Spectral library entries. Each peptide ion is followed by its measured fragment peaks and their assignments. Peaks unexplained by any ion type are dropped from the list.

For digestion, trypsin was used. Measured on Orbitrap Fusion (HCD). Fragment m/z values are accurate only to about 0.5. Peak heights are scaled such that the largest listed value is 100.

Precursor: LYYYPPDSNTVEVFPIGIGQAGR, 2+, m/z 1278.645
136.0   8 Imm-Y
249.1   7 a2
277.1   26 b2
412.1   7 a3
440.1   17 b3
441.1   4 b3 isotope
488.1   7 y5
658.2   9 y7
659.2   4 y7 isotope
672.2   4 a5
868.4   25 y9
869.4   13 y9 isotope
968.7   11 y19-18^2+
977.7   100 y19^2+
1015.6   11 y10
1016.5   7 y10 isotope
1059.3   10 y20^2+
1114.5   6 y11
1243.6   8 y12
1244.6   5 y12 isotope
1342.6   5 y13
1954.0   3 y19
Reliability: 0.99

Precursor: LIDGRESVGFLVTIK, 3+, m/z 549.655
129.1   8 y1-18
147.1   14 y1
199.2   58 a2
227.1   11 b2
260.2   7 y2
314.1   14 a3
361.2   13 y3
399.2   4 b4
460.2   6 y4
573.3   31 y5
574.3   9 y5 isotope
653.5   18 y12^2+
711.0   100 y13^2+
767.5   34 y14^2+
777.3   10 y7
927.5   3 b9
1074.5   3 b10
1075.5   2 b10 isotope
Reliability: 0.99

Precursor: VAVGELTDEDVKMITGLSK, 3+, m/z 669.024
129.1   48 y1-18
143.1   44 a2
171.0   55 b2
234.1   30 y2
375.2   7 y7^2+
404.2   8 y4
456.2   7 b5
489.0   11 y9^2+
505.3   13 y5
618.4   12 y6
719.0   37 y13^2+
775.5   43 y14^2+
839.8   14 y15^2+
859.4   21 y8-18 or y16-18^2+
868.6   100 y16^2+
877.5   13 y8
918.1   64 y17^2+
953.6   22 y18^2+
1091.6   8 y10
1092.5   6 y10 isotope
1220.6   7 y11
1335.6   7 y12
1336.6   6 y12 isotope
1436.7   12 y13
1437.6   6 y13 isotope
Reliability: 0.99